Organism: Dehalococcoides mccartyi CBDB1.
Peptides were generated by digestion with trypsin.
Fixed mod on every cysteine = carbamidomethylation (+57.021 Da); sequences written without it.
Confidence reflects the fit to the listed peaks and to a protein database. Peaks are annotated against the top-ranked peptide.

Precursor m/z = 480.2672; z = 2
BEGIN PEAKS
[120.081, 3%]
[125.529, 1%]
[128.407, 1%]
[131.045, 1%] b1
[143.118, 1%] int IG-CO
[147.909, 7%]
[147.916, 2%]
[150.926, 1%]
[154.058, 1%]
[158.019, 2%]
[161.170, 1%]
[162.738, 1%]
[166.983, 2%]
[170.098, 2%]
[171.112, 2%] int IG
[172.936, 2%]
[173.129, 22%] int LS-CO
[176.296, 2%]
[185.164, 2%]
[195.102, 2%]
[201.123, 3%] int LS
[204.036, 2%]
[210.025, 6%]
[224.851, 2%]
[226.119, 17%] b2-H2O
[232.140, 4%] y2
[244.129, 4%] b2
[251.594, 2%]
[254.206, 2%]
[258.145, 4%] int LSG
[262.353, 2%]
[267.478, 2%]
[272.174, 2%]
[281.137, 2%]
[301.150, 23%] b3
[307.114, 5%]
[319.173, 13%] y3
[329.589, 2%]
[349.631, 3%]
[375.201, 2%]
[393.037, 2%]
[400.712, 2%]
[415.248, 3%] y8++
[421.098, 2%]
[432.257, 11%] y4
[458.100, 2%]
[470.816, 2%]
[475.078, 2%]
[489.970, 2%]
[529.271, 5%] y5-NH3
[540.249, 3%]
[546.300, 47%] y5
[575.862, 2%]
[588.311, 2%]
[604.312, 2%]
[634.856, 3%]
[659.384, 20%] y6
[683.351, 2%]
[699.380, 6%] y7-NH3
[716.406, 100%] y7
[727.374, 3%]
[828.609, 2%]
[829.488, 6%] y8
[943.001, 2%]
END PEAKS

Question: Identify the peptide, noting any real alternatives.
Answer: [Carbamyl]-SIGLNLSGR
P(correct): 90%
Also possible: none in contention

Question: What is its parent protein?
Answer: 3-dehydroquinate synthase (aroB, Q3ZZN1), residues 3 to 11.

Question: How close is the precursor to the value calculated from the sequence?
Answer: The expected m/z is 480.2671, making the error +0.3 ppm.

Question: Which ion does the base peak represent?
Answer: The signal at m/z 716.406 is annotated y7: the last 7 residues (GLNLSGR), charge 1+.

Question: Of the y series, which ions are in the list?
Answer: y2, y3, y4, y5, y6, y7 and y8.